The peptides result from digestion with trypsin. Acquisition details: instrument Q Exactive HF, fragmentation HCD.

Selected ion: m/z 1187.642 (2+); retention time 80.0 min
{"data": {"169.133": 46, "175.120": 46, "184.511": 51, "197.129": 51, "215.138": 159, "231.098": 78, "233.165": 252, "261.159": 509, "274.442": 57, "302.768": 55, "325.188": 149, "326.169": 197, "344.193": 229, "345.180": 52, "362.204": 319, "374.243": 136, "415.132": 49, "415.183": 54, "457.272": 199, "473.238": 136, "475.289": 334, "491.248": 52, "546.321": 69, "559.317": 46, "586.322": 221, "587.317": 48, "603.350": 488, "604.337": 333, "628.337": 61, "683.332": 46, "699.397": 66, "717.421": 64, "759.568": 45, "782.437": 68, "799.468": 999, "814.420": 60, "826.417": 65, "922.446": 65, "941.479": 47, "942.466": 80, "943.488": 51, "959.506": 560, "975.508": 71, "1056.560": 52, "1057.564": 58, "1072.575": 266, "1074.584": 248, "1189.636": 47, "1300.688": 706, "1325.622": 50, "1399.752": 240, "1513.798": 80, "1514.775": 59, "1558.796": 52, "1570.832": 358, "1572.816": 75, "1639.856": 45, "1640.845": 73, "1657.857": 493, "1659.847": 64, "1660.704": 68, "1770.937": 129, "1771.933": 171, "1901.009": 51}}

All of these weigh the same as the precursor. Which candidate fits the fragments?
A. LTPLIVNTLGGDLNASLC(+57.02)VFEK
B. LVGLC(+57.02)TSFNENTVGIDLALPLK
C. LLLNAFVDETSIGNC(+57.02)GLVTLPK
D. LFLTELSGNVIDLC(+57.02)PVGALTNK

Option D: LFLTELSGNVIDLC(+57.02)PVGALTNK. b and y ion matches: 2 for A, 0 for B, 1 for C and 21 for D.

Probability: 99%
What each peak is: {"799.468": "y8", "1300.688": "y12", "959.506": "y9", "261.159": "b2", "1657.857": "y16", "603.350": "y6", "1570.832": "y15", "475.289": "b4", "604.337": "b5", "362.204": "y3", "1072.575": "y10", "233.165": "a2", "1074.584": "b10", "1399.752": "y13", "344.193": "y3-H2O", "586.322": "b5-H2O", "457.272": "y4-H2O", "1771.933": "b16", "215.138": "int. LT", "325.188": "int. PVGA", "374.243": "b3", "1770.937": "y17", "942.466": "y9-NH3", "1513.798": "y14", "231.098": "int. TE", "1640.845": "y16-NH3", "975.508": "b9", "546.321": "y5", "782.437": "y8-NH3", "699.397": "b6-H2O", "717.421": "b6", "1057.564": "y20²⁺", "491.248": "int. FLTE", "1558.796": "b14-NH3", "345.180": "y3-NH3", "1056.560": "b10-H2O", "197.129": "int. PV", "941.479": "y9-H2O", "169.133": "int. PV-CO", "1639.856": "y16-H2O"}